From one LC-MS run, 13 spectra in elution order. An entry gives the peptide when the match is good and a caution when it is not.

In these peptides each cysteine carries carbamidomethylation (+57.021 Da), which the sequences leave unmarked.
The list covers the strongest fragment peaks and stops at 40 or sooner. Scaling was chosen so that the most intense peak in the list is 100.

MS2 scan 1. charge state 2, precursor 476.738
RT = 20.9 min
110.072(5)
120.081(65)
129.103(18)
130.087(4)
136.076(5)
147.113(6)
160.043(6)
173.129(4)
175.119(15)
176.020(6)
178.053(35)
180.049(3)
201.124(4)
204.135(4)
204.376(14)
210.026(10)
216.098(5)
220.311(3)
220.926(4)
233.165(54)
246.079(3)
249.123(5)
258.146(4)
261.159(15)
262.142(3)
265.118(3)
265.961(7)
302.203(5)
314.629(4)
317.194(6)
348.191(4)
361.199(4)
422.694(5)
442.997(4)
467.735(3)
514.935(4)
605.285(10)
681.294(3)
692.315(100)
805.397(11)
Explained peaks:
175.119: y1+ +R
317.194: y3+ +AA
605.285: y5+ +QC
692.315: y6+ +S
805.397: y7+ +L
261.159: b2+ +FL
348.191: b3+ +S
233.165: a2+
467.735: parent-H2O++
173.129: internal LS-CO
201.124: internal LS
216.098: internal SQ
120.081: imm(F)
Best match: FLSQCAAR 75%; else none of these 25%
Neutral mass: 951.461 Da

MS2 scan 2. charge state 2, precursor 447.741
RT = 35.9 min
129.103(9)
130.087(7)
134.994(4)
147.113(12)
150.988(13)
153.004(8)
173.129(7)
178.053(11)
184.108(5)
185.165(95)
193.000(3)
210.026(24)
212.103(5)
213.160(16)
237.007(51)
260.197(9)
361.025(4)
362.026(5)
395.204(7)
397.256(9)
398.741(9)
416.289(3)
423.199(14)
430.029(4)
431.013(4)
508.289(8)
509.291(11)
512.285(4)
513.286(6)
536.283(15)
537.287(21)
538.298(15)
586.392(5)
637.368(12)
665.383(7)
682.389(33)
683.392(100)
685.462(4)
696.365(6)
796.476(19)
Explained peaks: no ion series assigned
Best match: none found
Neutral mass: 893.467 Da

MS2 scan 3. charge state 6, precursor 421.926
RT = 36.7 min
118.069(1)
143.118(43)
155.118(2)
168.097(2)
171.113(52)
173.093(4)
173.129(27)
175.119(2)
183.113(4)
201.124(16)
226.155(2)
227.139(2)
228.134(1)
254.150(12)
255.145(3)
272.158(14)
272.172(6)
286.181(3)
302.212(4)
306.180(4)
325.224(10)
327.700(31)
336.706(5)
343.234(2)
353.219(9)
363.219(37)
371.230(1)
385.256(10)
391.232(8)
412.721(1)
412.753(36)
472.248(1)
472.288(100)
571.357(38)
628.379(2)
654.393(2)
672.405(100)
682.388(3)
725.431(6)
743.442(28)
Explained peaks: no ion series assigned
Best match: none found
Neutral mass: 2525.512 Da

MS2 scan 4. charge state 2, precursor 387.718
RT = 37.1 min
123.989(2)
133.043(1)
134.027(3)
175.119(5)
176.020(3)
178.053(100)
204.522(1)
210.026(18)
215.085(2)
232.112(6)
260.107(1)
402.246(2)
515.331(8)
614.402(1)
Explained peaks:
175.119: y1+ +R
402.246: y4+ +GIG
515.331: y5+ +I
260.107: b2+ +MQ
232.112: a2+
Best match: MQIGIGR 75%; else none of these 25%
Neutral mass: 773.421 Da

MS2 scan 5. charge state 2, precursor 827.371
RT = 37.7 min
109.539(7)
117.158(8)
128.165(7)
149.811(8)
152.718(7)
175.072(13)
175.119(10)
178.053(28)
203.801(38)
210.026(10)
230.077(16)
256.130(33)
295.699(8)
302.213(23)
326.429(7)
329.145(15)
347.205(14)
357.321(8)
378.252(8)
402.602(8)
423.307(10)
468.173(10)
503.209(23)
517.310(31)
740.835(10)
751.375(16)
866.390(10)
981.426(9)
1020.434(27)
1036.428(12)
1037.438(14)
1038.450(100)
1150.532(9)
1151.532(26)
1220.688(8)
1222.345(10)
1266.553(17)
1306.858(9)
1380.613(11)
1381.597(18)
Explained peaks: no ion series assigned
Best match: unidentified
Neutral mass: 1652.727 Da

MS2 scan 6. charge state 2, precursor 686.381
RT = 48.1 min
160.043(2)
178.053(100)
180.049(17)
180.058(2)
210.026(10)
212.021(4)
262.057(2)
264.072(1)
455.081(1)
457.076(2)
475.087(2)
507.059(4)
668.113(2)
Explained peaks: no ion series assigned
Best match: KQDLAKDTDPLK 35%; else none of these 65%
Neutral mass: 1370.747 Da

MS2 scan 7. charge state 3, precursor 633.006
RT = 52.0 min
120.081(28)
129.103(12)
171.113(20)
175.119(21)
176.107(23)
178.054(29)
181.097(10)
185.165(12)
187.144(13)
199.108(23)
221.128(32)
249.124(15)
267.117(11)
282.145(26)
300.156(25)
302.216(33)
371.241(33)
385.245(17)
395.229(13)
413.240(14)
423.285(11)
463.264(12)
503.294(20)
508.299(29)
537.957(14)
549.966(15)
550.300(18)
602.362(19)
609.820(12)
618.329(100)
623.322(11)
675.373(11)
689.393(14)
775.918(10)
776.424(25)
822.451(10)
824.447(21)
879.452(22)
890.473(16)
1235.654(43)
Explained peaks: no ion series assigned
Best match: unassigned
Neutral mass: 1895.996 Da

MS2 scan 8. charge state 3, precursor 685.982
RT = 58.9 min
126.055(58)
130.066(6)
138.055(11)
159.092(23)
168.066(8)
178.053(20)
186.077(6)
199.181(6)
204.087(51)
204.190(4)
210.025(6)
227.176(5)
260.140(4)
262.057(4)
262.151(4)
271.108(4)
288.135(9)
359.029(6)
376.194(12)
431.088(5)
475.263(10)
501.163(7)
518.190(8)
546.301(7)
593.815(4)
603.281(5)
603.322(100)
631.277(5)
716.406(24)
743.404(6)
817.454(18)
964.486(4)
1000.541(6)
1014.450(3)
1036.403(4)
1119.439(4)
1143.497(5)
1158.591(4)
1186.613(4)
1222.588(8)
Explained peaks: no ion series assigned
Best match: none found
Neutral mass: 2054.924 Da

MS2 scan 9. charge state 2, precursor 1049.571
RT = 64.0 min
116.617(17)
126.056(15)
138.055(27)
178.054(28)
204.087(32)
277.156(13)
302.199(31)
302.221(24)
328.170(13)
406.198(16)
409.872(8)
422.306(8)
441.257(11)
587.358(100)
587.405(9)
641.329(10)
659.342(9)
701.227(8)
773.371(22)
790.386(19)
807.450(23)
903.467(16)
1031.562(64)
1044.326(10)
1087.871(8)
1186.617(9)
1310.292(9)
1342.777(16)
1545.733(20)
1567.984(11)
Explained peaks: no ion series assigned
Best match: unidentified
Neutral mass: 2097.127 Da

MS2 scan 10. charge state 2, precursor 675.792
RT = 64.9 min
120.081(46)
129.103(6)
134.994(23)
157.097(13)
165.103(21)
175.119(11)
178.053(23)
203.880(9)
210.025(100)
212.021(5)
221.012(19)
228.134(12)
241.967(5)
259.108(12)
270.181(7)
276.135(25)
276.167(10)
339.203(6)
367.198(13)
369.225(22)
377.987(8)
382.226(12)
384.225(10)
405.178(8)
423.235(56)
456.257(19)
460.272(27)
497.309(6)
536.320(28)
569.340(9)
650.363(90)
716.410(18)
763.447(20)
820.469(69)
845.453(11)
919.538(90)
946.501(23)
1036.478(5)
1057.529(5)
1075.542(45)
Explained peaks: no ion series assigned
Best match: none found
Neutral mass: 1349.569 Da
Part of the spectrum fits: FQETEFLSPPR, charge 2, m/z 675.84; its peaks: y1+ 175.119, b2+ 276.135, y3+ 369.225, b3+ 405.178, y4+ 456.257, y5+ 569.340, y6+ 716.410, y7+ 845.453, y8+ 946.501, y9+ 1075.542

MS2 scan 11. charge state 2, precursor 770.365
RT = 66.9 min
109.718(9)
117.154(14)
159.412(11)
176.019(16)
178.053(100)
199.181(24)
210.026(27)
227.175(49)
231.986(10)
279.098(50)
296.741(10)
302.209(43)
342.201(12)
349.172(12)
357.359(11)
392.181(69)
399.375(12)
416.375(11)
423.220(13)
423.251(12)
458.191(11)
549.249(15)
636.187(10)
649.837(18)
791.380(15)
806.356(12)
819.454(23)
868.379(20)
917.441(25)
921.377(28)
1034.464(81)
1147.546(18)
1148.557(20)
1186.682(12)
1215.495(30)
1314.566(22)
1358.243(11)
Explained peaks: no ion series assigned
Best match: not identified
Neutral mass: 1538.715 Da

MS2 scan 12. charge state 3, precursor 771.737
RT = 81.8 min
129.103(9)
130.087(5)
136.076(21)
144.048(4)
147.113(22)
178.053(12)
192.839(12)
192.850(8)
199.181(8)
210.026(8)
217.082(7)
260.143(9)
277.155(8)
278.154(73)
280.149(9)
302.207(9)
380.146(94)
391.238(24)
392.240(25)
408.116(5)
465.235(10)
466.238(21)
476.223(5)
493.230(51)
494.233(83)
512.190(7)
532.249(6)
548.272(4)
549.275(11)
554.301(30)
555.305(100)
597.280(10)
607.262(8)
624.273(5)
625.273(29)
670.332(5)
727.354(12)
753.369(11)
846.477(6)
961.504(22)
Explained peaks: no ion series assigned
Best match: no reliable match
Neutral mass: 2312.189 Da

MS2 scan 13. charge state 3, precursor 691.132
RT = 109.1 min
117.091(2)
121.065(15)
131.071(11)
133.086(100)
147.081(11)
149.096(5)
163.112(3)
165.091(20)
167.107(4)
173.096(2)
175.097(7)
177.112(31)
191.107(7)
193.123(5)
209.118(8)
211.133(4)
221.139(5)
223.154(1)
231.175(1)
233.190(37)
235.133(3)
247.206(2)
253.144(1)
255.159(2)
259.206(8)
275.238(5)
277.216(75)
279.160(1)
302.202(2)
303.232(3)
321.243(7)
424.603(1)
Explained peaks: no ion series assigned
Best match: no confident match
Neutral mass: 2070.374 Da

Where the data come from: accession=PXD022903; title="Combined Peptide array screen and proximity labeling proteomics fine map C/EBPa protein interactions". Biological source: Homo sapiens. Sample conditions: strain: NB4; material: cells; extract: neutravidin pulldown of biotinylated proteins; method: BioID, label-free DDA, Q Exactive HF-X. Digestion protease: trypsin. The peptide ions were fragmented by HCD.